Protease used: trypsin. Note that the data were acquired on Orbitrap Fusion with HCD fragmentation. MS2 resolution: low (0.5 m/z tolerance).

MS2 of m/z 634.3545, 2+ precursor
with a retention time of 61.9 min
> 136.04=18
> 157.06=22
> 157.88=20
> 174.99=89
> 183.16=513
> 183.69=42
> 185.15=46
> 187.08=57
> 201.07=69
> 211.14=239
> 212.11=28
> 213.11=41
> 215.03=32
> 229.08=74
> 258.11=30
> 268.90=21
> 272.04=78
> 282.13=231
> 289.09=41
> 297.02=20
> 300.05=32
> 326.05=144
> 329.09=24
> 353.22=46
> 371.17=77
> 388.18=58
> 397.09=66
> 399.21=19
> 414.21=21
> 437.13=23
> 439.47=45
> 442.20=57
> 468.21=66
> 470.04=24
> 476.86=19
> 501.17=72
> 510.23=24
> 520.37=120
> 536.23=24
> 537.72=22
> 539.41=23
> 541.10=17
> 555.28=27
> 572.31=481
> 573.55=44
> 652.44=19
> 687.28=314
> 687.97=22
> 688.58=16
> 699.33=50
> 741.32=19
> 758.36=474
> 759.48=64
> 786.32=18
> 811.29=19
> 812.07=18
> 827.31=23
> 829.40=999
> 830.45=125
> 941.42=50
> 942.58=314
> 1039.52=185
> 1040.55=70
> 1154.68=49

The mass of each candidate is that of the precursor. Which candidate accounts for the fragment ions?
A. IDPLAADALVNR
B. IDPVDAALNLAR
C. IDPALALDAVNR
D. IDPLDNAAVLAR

Selected: A, IDPLAADALVNR.

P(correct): 0.99
What each peak is: 157.06 y1-H2O, 174.99 y1, 201.07 a2, 211.14 b2-H2O, 229.08 b2, 272.04 y2-NH3, 289.09 y2, 326.05 b3, 371.17 y3-NH3, 388.18 y3, 501.17 y4, 510.23 b5, 520.37 y10²⁺, 555.28 y5-NH3, 572.31 y5, 687.28 y6, 741.32 y7-NH3, 758.36 y7, 759.48 y7 M+1, 829.40 y8, 830.45 y8 M+1, 942.58 y9, 1039.52 y10, 1040.55 y10 M+1, 1154.68 y11